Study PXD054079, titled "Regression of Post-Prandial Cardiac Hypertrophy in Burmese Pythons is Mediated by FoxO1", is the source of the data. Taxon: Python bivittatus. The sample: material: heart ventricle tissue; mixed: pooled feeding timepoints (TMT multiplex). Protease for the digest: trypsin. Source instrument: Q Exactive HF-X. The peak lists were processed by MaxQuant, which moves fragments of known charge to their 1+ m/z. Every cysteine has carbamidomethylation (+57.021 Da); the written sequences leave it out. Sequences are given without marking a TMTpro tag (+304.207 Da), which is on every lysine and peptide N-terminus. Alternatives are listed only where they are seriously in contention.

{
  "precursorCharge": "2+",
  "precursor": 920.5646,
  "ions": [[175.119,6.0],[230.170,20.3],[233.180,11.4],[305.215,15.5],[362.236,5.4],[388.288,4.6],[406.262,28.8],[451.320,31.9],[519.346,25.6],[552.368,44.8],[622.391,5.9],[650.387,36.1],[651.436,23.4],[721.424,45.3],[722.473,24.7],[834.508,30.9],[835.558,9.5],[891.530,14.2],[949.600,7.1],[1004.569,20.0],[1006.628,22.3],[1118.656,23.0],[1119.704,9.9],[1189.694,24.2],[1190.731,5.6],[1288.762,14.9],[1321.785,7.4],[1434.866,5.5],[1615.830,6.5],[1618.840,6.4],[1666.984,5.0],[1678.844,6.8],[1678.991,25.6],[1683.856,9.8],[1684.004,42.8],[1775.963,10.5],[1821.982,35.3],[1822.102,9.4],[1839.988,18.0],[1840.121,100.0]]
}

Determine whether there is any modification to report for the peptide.
No, nothing to report.

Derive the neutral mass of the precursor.
1839.115 Da, which is the difference m/z − 1.00728 multiplied by 2.

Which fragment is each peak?
mz,ion
305.22,tag ion
406.26,b1
451.32,y1
519.35,b2
552.37,y2
622.39,a3
650.39,b3
651.44,y3
721.42,b4
722.47,y4
834.51,b5
835.56,y5
891.53,b6
949.60,y6
1006.63,y7
1118.66,b8
1119.70,y8
1189.69,b9
1288.76,b10
1321.79,y10
1434.87,y11
1840.12,p

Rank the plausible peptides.
TLMALGNLAVTK
How sure: 99%
Not ruled out: n/a

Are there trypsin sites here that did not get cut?
Missed cleavages: none.

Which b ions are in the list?
b1, b2, b3, b4, b5, b6, b8, b9 and b10.